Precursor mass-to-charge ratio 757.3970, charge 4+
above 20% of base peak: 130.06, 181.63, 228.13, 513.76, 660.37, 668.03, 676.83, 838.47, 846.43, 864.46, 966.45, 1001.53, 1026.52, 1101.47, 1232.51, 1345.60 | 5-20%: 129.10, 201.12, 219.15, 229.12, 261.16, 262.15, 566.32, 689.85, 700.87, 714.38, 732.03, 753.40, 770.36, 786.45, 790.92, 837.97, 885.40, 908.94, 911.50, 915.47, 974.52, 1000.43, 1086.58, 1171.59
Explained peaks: {"y2 +NK": 261.16, "y14++": 837.97, "b8": 911.50, "b9 +D": 1026.52, "b9++": 513.76, "b12++ +PND": 676.83, "y1-H2O": 129.10, "y14++ 13C": 838.47}
Ranking:
#1 RKPPTTTEDPNDPQHIIHDFLTIVNK, 0.60

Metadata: Source organism: Arabidopsis thaliana. Sample details: genotype: DCS3 overexpression (HA tag); treatment: immunoprecipitation bait DCS3 (HA tag). Protein cleavage by trypsin. Fragmentation was carried out by HCD, with Orbitrap Fusion as the instrument.